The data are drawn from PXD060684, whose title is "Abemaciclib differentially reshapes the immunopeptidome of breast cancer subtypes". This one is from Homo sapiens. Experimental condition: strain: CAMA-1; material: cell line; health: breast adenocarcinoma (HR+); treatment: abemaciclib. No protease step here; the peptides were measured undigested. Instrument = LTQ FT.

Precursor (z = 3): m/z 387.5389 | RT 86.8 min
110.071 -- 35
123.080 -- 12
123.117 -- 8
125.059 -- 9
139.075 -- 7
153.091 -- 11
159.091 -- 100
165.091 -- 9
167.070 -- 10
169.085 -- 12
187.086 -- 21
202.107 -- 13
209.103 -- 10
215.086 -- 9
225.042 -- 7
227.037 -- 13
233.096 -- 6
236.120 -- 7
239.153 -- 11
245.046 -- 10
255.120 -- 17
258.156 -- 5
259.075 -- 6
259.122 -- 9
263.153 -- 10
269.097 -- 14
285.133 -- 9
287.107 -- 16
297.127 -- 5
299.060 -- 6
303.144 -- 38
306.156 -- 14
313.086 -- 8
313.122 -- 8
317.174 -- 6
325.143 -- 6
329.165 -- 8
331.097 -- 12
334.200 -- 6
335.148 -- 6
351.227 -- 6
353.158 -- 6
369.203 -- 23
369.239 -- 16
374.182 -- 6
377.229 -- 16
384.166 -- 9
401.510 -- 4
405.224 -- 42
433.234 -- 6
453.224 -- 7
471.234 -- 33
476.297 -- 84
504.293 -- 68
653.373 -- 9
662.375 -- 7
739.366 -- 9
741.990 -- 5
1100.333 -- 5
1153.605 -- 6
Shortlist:
1. RTFVWPAHF [99%]
Chemical formula: C58H77N15O11 | Mass error: +1.9 ppm | Bond coverage: 6 of 8 | Source protein: Zinc finger protein 410 (ZNF410, Q86VK4) | Organism: Homo sapiens
Identified fragments: 110.071 (immonium H), 159.091 (immonium W), 236.120 (y4++), 258.156 (b2+), 285.133 (y2-H2O+), 303.144 (y2+), 306.156 (int(PAH)), 374.182 (y3+), 377.229 (a3+), 405.224 (b3+), 453.224 (y4-H2O+), 471.234 (y4+), 476.297 (a4+), 504.293 (b4+)